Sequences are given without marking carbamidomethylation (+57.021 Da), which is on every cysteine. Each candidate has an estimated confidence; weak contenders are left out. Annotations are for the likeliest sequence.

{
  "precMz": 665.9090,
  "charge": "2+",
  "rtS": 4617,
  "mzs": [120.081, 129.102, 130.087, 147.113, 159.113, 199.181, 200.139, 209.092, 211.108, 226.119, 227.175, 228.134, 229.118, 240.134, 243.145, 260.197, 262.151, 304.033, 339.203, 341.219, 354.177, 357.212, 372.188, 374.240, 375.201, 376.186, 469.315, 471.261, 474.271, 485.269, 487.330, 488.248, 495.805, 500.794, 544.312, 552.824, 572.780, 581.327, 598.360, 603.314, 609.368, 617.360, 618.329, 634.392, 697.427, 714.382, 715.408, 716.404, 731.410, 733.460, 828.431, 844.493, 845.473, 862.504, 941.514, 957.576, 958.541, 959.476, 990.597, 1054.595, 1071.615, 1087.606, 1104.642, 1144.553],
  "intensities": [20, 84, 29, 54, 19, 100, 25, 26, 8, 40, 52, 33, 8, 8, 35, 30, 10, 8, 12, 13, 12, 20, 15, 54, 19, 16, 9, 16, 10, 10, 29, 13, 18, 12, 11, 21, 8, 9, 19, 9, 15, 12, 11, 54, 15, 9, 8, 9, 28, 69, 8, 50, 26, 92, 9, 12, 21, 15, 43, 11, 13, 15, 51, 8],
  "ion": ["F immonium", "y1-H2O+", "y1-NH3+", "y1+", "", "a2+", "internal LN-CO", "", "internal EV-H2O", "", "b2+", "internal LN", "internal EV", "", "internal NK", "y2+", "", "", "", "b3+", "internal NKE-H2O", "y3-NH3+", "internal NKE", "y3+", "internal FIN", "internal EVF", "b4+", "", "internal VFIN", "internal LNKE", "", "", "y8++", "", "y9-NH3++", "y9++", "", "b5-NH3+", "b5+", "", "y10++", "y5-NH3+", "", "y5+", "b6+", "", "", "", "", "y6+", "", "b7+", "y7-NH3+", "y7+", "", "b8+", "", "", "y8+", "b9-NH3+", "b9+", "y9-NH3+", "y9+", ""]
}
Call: ILNKEVFINIK - 99%
PTMs: none
Calculated monoisotopic mass: 1329.8020 Da
Mass error: +1.1 ppm
Share of listed intensity explained: 78%
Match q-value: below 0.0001
Neutral mass: 1329.803 Da

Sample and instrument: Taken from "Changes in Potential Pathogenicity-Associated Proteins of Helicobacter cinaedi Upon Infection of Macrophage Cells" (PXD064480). Taxon: Helicobacter cinaedi CCUG 18818 = ATCC BAA-847. The protein sample was treated with trypsin for digestion. Measured on Q Exactive HF.